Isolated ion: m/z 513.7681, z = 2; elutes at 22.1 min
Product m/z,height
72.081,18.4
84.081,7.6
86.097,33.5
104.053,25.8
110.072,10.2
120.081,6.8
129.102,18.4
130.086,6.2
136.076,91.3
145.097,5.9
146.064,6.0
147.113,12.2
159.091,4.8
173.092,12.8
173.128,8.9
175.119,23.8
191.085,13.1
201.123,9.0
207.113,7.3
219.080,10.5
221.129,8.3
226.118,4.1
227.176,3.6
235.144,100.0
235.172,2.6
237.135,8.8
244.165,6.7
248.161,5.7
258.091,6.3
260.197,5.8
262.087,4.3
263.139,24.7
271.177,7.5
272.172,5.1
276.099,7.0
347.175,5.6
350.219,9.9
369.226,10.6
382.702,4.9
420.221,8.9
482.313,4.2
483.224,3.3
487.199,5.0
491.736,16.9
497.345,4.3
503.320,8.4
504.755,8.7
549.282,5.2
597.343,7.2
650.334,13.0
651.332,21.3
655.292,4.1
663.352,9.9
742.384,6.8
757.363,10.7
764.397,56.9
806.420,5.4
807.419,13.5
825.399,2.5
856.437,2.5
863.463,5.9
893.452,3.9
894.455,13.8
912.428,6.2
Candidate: YVTC[Carbamidomethyl]GSVLK
Estimated probability: 99%
Close rivals: nothing close
Modifications: carbamidomethylation on C4 | Mass error: +0.1 ppm | Explained intensity: 52% | Cleavages seen: 6 of 8 | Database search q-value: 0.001 | Measured neutral mass: 1025.522 Da
Identified fragments: y1 (147.113) | y2 (260.197) | y5 (503.320) | y6 (663.352) | y7 (764.397) | y7^2 (382.702) | y8 (863.463) | b2 (263.139) | y1-H2O (129.102) | y1-NH3 (130.086) | a2 (235.144) | int. VT-CO (173.128) | int. VT (201.123) | int. TC[Carbamidomethyl] (262.087) | Imm-V (72.081) | Imm-K-NH3 (84.081) | Imm-L/I (86.097) | Imm-Y (136.076)

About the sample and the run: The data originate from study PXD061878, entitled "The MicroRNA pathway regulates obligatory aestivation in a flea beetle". Biological source: Psylliodes chrysocephalus. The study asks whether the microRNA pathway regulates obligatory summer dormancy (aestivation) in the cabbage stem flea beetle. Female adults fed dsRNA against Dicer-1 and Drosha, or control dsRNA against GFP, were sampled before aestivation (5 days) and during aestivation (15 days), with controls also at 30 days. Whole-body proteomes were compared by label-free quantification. Whole bodies of four females pooled, urea/thiourea extraction, chloroform/methanol precipitation, trypsin digestion in RapiGest, C18 StageTip cleanup; nano-LC reversed phase on Q Exactive HF, data-dependent top-10 HCD, label-free quantification in MaxQuant. Conditions of this sample: material: whole body, adult females (pool of 4). The digesting enzyme was trypsin. Acquired with HCD fragmentation.